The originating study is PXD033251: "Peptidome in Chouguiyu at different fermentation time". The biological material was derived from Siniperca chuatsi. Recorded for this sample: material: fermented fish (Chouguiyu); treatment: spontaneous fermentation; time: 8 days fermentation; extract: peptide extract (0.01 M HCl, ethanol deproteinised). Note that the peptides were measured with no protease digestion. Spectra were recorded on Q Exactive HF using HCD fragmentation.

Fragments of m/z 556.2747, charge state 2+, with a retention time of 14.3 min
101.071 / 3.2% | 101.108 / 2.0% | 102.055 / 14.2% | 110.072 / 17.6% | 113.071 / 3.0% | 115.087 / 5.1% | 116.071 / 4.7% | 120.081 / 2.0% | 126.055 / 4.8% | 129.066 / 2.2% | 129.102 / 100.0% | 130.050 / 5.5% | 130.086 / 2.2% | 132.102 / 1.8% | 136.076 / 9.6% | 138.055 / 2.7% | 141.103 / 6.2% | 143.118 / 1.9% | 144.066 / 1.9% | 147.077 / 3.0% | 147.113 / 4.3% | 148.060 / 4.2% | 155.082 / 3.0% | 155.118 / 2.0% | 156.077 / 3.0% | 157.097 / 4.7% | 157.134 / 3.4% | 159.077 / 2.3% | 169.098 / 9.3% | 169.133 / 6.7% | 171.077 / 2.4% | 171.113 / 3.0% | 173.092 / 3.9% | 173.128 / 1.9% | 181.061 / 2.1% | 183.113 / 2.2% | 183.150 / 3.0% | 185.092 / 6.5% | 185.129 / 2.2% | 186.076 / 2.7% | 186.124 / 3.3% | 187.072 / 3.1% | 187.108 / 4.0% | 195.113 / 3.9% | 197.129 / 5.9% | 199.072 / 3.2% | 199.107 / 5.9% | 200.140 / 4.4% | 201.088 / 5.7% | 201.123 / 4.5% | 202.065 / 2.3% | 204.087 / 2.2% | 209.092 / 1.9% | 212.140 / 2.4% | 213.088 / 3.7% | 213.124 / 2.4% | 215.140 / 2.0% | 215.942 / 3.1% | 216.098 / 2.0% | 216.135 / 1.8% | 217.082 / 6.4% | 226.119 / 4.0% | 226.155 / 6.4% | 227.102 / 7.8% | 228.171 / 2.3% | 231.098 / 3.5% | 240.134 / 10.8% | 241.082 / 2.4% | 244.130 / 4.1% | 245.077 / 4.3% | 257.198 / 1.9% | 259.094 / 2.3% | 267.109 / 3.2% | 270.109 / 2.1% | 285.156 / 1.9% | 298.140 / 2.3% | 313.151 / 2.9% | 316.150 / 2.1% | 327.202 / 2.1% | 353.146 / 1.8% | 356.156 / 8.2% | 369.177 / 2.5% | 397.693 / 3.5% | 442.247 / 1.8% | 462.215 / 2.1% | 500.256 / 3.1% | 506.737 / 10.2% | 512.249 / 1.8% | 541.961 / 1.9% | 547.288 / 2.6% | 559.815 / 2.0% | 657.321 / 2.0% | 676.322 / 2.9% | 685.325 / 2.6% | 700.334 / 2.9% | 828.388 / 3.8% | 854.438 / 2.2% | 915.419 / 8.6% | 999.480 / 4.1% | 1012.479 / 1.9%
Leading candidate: VPSGASTGVHEA (99%)
Mods: none
Matched intensity: 19%
Bond coverage: 7 of 11
From protein: Enolase 1 (ENO1, P00924)
Observed mass: 1110.535 Da
Residues the ladder does not order: G4-A5, S6-T7, H10-A12
Interpreted peaks:
m/z 102.055: Imm-E
m/z 110.072: Imm-H
m/z 169.133: a2
m/z 197.129: b2
m/z 201.088: y2-H2O
m/z 298.140: y6-H2O++
m/z 356.156: y3
m/z 506.737: y11++
m/z 512.249: y5
m/z 657.321: b8
m/z 700.334: y7
m/z 828.388: y9
m/z 915.419: y10
m/z 1012.479: y11